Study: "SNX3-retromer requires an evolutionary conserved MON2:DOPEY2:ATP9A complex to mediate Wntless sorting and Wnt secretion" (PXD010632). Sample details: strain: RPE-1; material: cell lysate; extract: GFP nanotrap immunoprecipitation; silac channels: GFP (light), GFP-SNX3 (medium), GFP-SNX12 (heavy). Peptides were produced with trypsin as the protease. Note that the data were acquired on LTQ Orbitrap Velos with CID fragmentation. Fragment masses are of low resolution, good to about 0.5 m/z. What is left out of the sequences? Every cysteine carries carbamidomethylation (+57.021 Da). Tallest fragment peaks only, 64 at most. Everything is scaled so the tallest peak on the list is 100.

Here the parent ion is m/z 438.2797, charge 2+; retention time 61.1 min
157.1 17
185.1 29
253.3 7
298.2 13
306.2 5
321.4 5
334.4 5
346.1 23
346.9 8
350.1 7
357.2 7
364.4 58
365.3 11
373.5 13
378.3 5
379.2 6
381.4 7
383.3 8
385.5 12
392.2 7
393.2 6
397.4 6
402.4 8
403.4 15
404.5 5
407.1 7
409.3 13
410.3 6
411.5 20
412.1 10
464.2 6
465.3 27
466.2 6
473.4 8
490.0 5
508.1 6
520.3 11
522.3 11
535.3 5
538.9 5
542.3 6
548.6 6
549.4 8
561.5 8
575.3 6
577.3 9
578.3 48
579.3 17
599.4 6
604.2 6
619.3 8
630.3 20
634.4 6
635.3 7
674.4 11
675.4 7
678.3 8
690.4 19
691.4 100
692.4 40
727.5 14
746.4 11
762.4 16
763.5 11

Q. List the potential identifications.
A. LALLNEAK[Label:2H(4)], 0.95

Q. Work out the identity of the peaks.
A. 691.4: y6 | 578.3: y5 | 692.4: y6 M+1 | 185.1: b2 | 465.3: y4 | 579.3: y5 M+1 | 157.1: a2 | 762.4: y7 | 298.2: b3 | 674.4: y6-NH3 | 383.3: a4 | 466.2: y4 M+1

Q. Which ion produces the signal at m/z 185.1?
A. At m/z 185.1 the ion is b2, which denotes the first 2 residues (LA), charge 1+.